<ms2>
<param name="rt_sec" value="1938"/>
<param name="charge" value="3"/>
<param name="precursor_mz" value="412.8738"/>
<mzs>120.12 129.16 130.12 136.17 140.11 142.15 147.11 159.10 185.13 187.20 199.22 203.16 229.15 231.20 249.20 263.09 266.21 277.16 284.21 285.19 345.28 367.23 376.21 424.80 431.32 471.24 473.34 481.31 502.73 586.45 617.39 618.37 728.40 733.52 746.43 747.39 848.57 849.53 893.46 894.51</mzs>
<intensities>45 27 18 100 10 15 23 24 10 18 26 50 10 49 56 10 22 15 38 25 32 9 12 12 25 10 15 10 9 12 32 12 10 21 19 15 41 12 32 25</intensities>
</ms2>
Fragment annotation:
y1 147.11
y2 284.21
y3 431.32
y4 617.39
y5 746.43
y6 893.46
y1-H2O 129.16
y2-H2O 266.21
y5-H2O 728.40
y7-H2O^2+ 502.73
a2 187.20
immonium F 120.12
immonium W 159.10
y4 M+1 618.37
Proposed sequence: LTEFEWFHK
Confidence in the match: 99%
Modifications: none | Formula: C61H81N13O15 | Mass error: +1.7 ppm | Explained intensity: 35% | Backbone bonds with an ion: 6 of 8 | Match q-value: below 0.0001 | Species: Nitrosopumilus maritimus | Measured neutral mass: 1235.600 Da | Residues the ladder does not order: L1-E3

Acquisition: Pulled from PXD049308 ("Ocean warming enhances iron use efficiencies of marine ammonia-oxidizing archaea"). Biological source: Nitrosopumilus maritimus SCM1. Experimental condition: strain: SCM1; material: whole cells; medium: trace metal clean medium with 1 mM ammonia. Digestion: trypsin. Analysis was carried out on Orbitrap Fusion. MS2 resolution: low (0.5 m/z tolerance).